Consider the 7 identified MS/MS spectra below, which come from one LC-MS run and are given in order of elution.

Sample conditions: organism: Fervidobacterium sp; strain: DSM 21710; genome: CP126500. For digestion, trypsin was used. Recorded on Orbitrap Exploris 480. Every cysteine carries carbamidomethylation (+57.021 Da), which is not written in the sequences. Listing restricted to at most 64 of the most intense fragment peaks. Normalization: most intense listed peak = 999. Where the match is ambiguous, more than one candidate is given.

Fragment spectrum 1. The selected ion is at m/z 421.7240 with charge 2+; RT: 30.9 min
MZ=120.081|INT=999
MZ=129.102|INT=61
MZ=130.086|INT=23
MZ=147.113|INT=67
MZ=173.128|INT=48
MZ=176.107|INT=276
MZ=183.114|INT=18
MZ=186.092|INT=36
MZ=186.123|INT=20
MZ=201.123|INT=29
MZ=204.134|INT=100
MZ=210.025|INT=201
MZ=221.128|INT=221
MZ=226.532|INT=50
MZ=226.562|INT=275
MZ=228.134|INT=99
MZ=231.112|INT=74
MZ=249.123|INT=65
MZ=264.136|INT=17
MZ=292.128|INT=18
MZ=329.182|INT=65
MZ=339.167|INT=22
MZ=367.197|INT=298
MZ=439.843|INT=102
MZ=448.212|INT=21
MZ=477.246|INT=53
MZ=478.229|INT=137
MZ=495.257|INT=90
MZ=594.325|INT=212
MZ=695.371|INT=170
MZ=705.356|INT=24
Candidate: FTVQYGK
Match confidence: 99%
PTMs: none; Share of listed intensity explained: 74%; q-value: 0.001
Matched peaks:
MZ=120.081|INT=999 [F immonium]
MZ=129.102|INT=61 [y1-H2O]
MZ=130.086|INT=23 [y1-NH3]
MZ=147.113|INT=67 [y1]
MZ=173.128|INT=48 [internal TV-CO]
MZ=176.107|INT=276 [?]
MZ=183.114|INT=18 [internal TV-H2O]
MZ=186.092|INT=36 [?]
MZ=186.123|INT=20 [y2-H2O]
MZ=201.123|INT=29 [internal TV]
MZ=204.134|INT=100 [y2]
MZ=210.025|INT=201 [?]
MZ=221.128|INT=221 [a2]
MZ=226.532|INT=50 [?]
MZ=226.562|INT=275 [?]
MZ=228.134|INT=99 [internal VQ]
MZ=231.112|INT=74 [b2-H2O]
MZ=249.123|INT=65 [b2]
MZ=264.136|INT=17 [internal QY-CO]
MZ=292.128|INT=18 [internal QY]
MZ=329.182|INT=65 [internal TVQ]
MZ=339.167|INT=22 [?]
MZ=367.197|INT=298 [y3]
MZ=439.843|INT=102 [?]
MZ=448.212|INT=21 [?]
MZ=477.246|INT=53 [y4-H2O]
MZ=478.229|INT=137 [y4-NH3]
MZ=495.257|INT=90 [y4]
MZ=594.325|INT=212 [y5]
MZ=695.371|INT=170 [y6]
MZ=705.356|INT=24 [?]

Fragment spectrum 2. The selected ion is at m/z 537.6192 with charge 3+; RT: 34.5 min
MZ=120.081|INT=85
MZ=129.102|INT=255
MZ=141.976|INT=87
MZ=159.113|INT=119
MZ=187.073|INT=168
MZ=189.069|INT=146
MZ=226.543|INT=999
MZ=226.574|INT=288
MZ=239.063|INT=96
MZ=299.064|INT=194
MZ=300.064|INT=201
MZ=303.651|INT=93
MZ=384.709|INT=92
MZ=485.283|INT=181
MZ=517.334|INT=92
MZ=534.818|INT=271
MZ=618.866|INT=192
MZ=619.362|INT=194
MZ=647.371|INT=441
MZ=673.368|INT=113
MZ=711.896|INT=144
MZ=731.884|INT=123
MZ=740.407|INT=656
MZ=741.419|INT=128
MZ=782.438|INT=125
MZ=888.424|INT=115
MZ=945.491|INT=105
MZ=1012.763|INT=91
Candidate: MGEGPAVAVGPVTNRR
Match confidence: 90%
PTMs: none; Share of listed intensity explained: 38%; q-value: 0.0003
Matched peaks:
MZ=120.081|INT=85 [?]
MZ=129.102|INT=255 [?]
MZ=141.976|INT=87 [?]
MZ=159.113|INT=119 [?]
MZ=187.073|INT=168 [?]
MZ=189.069|INT=146 [b2]
MZ=226.543|INT=999 [?]
MZ=226.574|INT=288 [?]
MZ=239.063|INT=96 [?]
MZ=299.064|INT=194 [?]
MZ=300.064|INT=201 [?]
MZ=303.651|INT=93 [?]
MZ=384.709|INT=92 [?]
MZ=485.283|INT=181 [y9++]
MZ=517.334|INT=92 [?]
MZ=534.818|INT=271 [y10++]
MZ=618.866|INT=192 [y12++]
MZ=619.362|INT=194 [y12++ isotope]
MZ=647.371|INT=441 [y13++]
MZ=673.368|INT=113 [?]
MZ=711.896|INT=144 [y14++]
MZ=731.884|INT=123 [?]
MZ=740.407|INT=656 [y15++]
MZ=741.419|INT=128 [?]
MZ=782.438|INT=125 [?]
MZ=888.424|INT=115 [?]
MZ=945.491|INT=105 [?]
MZ=1012.763|INT=91 [?]

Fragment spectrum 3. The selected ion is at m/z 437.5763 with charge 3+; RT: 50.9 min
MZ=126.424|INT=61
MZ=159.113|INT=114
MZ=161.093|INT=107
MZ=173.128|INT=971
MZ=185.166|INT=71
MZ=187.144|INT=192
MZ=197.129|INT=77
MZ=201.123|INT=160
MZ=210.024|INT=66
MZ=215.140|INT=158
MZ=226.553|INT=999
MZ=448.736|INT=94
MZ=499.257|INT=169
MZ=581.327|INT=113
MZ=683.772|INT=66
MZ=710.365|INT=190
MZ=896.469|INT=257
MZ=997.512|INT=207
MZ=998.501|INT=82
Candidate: TVITSVEMFRK
Match confidence: 99%
PTMs: none; Share of listed intensity explained: 62%; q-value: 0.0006
Matched peaks:
MZ=126.424|INT=61 [?]
MZ=159.113|INT=114 [?]
MZ=161.093|INT=107 [?]
MZ=173.128|INT=971 [a2]
MZ=185.166|INT=71 [?]
MZ=187.144|INT=192 [internal IT-CO]
MZ=197.129|INT=77 [internal IT-H2O]
MZ=201.123|INT=160 [b2]
MZ=210.024|INT=66 [?]
MZ=215.140|INT=158 [internal IT]
MZ=226.553|INT=999 [?]
MZ=448.736|INT=94 [y7++]
MZ=499.257|INT=169 [y8++]
MZ=581.327|INT=113 [y4]
MZ=683.772|INT=66 [?]
MZ=710.365|INT=190 [y5]
MZ=896.469|INT=257 [y7]
MZ=997.512|INT=207 [y8]
MZ=998.501|INT=82 [?]

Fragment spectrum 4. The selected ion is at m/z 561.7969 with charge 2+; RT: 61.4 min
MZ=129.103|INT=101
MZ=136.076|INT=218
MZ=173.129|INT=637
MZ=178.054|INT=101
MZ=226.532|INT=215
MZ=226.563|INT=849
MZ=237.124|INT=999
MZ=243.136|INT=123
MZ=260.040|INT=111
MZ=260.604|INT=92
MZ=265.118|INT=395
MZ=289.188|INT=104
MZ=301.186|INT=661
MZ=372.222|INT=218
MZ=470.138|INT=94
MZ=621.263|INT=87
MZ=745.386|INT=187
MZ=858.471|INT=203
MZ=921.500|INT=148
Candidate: TYLEMIAPGK
Match confidence: 90%
PTMs: none; Share of listed intensity explained: 54%; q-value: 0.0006
Matched peaks:
MZ=129.103|INT=101 [y1-H2O]
MZ=136.076|INT=218 [Y immonium]
MZ=173.129|INT=637 [?]
MZ=178.054|INT=101 [?]
MZ=226.532|INT=215 [?]
MZ=226.563|INT=849 [?]
MZ=237.124|INT=999 [a2]
MZ=243.136|INT=123 [?]
MZ=260.040|INT=111 [?]
MZ=260.604|INT=92 [?]
MZ=265.118|INT=395 [b2]
MZ=289.188|INT=104 [?]
MZ=301.186|INT=661 [y3]
MZ=372.222|INT=218 [y4]
MZ=470.138|INT=94 [?]
MZ=621.263|INT=87 [?]
MZ=745.386|INT=187 [y7]
MZ=858.471|INT=203 [y8]
MZ=921.500|INT=148 [?]

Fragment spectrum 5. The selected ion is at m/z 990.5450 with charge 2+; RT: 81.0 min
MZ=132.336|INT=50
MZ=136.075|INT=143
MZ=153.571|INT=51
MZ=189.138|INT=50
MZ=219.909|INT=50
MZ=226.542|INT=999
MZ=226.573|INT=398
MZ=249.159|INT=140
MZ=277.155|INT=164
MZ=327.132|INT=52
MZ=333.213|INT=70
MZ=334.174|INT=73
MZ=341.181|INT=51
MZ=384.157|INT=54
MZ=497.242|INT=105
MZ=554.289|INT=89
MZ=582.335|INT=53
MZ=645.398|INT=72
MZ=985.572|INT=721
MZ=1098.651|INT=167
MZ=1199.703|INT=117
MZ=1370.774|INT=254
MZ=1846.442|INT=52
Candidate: LYYGIGNTLPSGVNVVSVK
Match confidence: 90%
PTMs: none; Share of listed intensity explained: 53%; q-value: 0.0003
Matched peaks:
MZ=132.336|INT=50 [?]
MZ=136.075|INT=143 [Y immonium]
MZ=153.571|INT=51 [?]
MZ=189.138|INT=50 [?]
MZ=219.909|INT=50 [?]
MZ=226.542|INT=999 [?]
MZ=226.573|INT=398 [?]
MZ=249.159|INT=140 [a2]
MZ=277.155|INT=164 [b2]
MZ=327.132|INT=52 [internal YY]
MZ=333.213|INT=70 [y3]
MZ=334.174|INT=73 [?]
MZ=341.181|INT=51 [internal PSGV]
MZ=384.157|INT=54 [internal YYG]
MZ=497.242|INT=105 [b4]
MZ=554.289|INT=89 [?]
MZ=582.335|INT=53 [?]
MZ=645.398|INT=72 [y6]
MZ=985.572|INT=721 [y10]
MZ=1098.651|INT=167 [y11]
MZ=1199.703|INT=117 [y12]
MZ=1370.774|INT=254 [y14]
MZ=1846.442|INT=52 [?]

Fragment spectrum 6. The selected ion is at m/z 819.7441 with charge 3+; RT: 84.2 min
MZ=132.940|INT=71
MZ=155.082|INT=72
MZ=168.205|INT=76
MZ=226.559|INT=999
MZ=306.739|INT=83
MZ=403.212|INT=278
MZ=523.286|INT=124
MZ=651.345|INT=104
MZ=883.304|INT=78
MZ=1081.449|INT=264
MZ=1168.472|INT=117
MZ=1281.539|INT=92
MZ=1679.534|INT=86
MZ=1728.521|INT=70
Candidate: GPDGKPVPTLTLLSPGMDYDPMR
Match confidence: 90%
PTMs: none; Share of listed intensity explained: 42%; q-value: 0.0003
Matched peaks:
MZ=132.940|INT=71 [?]
MZ=155.082|INT=72 [b2]
MZ=168.205|INT=76 [?]
MZ=226.559|INT=999 [?]
MZ=306.739|INT=83 [?]
MZ=403.212|INT=278 [y3]
MZ=523.286|INT=124 [b11-H2O++]
MZ=651.345|INT=104 [b7]
MZ=883.304|INT=78 [?]
MZ=1081.449|INT=264 [y9]
MZ=1168.472|INT=117 [y10]
MZ=1281.539|INT=92 [y11]
MZ=1679.534|INT=86 [?]
MZ=1728.521|INT=70 [?]

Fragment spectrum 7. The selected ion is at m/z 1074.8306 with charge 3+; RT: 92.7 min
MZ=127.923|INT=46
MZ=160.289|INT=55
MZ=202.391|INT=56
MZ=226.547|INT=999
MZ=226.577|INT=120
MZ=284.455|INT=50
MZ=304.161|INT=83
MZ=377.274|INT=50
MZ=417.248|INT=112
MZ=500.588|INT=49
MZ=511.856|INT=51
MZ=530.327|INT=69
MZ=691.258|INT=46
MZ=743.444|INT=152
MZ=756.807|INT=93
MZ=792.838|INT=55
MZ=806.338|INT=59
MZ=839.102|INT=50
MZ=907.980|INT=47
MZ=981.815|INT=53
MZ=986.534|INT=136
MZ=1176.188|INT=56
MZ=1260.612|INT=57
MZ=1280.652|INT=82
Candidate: TCNDTVSKETSSSDVIAM[+15.9949]FM[+15.9949]GWGGVLIER
Match confidence: 90%
PTMs: oxidation on M18 and oxidation on M20; Share of listed intensity explained: 32%; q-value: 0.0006
Matched peaks:
MZ=127.923|INT=46 [?]
MZ=160.289|INT=55 [?]
MZ=202.391|INT=56 [?]
MZ=226.547|INT=999 [?]
MZ=226.577|INT=120 [?]
MZ=284.455|INT=50 [?]
MZ=304.161|INT=83 [y2]
MZ=377.274|INT=50 [?]
MZ=417.248|INT=112 [y3]
MZ=500.588|INT=49 [?]
MZ=511.856|INT=51 [?]
MZ=530.327|INT=69 [y4]
MZ=691.258|INT=46 [b6]
MZ=743.444|INT=152 [y7]
MZ=756.807|INT=93 [b14++]
MZ=792.838|INT=55 [?]
MZ=806.338|INT=59 [b15++]
MZ=839.102|INT=50 [?]
MZ=907.980|INT=47 [?]
MZ=981.815|INT=53 [?]
MZ=986.534|INT=136 [y9]
MZ=1176.188|INT=56 [?]
MZ=1260.612|INT=57 [?]
MZ=1280.652|INT=82 [y11]